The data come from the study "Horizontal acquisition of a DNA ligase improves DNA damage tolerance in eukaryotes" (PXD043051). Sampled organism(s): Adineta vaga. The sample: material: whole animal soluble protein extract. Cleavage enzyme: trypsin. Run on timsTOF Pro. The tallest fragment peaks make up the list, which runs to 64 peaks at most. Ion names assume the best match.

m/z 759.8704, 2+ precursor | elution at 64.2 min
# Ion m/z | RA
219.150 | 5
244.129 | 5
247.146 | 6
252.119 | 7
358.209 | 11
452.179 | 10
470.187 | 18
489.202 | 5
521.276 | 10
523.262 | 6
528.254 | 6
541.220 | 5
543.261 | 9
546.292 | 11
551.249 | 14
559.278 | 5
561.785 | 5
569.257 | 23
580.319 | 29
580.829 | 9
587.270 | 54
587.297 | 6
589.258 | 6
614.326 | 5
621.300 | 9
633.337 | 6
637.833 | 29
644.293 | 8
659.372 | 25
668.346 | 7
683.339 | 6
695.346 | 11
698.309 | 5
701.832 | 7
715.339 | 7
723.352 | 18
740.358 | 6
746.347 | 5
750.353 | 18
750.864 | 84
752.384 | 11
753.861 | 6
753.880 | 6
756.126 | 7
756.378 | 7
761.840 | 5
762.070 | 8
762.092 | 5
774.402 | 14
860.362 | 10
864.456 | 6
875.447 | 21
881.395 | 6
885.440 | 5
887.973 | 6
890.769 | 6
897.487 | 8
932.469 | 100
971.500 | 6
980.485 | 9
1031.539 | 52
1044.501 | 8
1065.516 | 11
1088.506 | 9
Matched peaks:
y4	546.292
y5 +L	659.372
y6 +D	774.402
y7 +T	875.447
y8 +G	932.469
y9 +V	1031.539
y10 2+ +K	580.319
y11 2+ +D	637.833
y12 2+ +D	695.346
b5	587.270
b6 +G	644.293
b8 +TD	860.362
b4-H2O	470.187
b5-H2O	569.257
precursor-H2O 2+	750.864
int. DK	244.129
Interpretation: EDDKVGTDLLEER (prob. 99%)
Modifications: none
Elemental formula: C62H103N17O27
Theoretical neutral mass: 1517.7209 Da
Bonds covered: 9 of 12
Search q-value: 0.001